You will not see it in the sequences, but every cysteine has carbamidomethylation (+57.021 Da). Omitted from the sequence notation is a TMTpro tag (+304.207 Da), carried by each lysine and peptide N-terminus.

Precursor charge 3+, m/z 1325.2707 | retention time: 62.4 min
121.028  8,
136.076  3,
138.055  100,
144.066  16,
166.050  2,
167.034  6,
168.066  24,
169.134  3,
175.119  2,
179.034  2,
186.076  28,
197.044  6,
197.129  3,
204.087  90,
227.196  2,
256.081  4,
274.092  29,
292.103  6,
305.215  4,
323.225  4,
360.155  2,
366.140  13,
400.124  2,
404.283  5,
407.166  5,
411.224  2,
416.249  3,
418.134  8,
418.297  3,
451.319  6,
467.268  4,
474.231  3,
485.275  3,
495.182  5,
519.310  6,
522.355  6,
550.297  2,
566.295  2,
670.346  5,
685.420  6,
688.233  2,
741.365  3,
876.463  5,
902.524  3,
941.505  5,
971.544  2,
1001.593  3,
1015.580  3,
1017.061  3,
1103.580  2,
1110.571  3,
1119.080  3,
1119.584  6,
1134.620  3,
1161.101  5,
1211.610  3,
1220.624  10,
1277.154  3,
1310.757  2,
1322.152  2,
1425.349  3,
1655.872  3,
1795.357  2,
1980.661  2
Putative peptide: VDLEDFENNTAYAK carrying about 1737 Da of N-glycan of unsettled composition
Match confidence: probable, 90%
Precursor neutral mass: 3972.790 Da
Peak annotations:
- 451.319: y1
- 522.355: y2
- 685.420: y3
- 971.544: y6
- 404.283: b1
- 519.310: b2
- 876.463: b5
- 138.055: HexNAc fragment oxonium
- 144.066: HexNAc fragment oxonium
- 168.066: HexNAc-2H2O oxonium
- 186.076: HexNAc-H2O oxonium
- 204.087: HexNAc oxonium
- 366.140: HexHexNAc oxonium
- 1119.080: Y0(2+)
- 1220.624: Y1(2+)
- 1322.152: Y2(2+)
- 136.076: immonium Y
- 305.215: tag ion
- 1119.584: Y0(2+) 13C

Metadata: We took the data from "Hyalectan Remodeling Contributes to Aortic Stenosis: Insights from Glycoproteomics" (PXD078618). The sample comes from Homo sapiens. Peptides were produced with trypsin as the protease. Instrument = Orbitrap Ascend; fragmentation = HCD.